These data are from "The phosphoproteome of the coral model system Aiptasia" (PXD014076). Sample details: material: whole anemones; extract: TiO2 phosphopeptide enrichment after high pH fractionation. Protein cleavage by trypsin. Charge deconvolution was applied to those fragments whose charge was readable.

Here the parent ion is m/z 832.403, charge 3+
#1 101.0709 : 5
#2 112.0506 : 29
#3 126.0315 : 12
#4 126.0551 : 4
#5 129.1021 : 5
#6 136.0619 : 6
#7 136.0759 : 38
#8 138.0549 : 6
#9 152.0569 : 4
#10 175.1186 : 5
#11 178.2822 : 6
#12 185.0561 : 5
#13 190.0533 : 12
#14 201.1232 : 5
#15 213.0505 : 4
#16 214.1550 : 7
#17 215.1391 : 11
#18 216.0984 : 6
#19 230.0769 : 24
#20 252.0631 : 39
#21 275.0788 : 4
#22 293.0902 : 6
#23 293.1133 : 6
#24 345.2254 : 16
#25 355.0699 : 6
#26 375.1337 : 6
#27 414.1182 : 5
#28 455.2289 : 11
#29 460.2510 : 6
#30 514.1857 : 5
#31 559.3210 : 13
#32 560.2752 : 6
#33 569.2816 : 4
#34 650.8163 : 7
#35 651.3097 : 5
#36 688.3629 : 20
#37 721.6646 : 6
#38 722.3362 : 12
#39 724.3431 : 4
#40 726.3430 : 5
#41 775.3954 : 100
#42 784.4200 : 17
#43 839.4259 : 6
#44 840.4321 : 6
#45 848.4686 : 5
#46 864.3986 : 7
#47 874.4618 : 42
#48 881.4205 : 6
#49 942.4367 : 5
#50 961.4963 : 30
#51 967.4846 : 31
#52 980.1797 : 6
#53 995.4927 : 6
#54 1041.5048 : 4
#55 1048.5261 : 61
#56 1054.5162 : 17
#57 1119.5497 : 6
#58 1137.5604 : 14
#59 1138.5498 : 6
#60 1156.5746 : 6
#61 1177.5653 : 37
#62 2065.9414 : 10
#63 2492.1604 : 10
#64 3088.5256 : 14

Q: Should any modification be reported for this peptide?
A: Negative.

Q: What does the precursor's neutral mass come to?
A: It comes to 2494.187 Da, via (m/z − 1.00728) × 3.

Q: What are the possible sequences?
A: ISSAHTELQSTYESSVSEVDGLR [very high, 99%]

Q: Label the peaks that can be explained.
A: 175.1186 = y1 | 345.2254 = y3 | 460.2510 = y4 | 559.3210 = y5 | 688.3629 = y6 | 775.3954 = y7 | 874.4618 = y8 | 961.4963 = y9 | 1048.5261 = y10 | 1177.5653 = y11 | 201.1232 = b2 | 726.3430 = b7 | 839.4259 = b8 | 967.4846 = b9 | 1054.5162 = b10 | 724.3431 = b13++ | 1137.5604 = b11-H2O | 569.2816 = b11-H2O++ | 650.8163 = b12-H2O++ | 651.3097 = b12-NH3++ | 216.0984 = int QS | 293.1133 = int YE | 101.0709 = immonium Q | 136.0759 = immonium Y | 840.4321 = b8 iso1

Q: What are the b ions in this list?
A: b2, b7, b8, b9, b10 and b13.

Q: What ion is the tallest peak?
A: m/z: 775.3954 | Ion: y7 | Description: the last 7 residues (SEVDGLR), charge 1+

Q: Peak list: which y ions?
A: y1, y3, y4, y5, y6, y7, y8, y9, y10 and y11.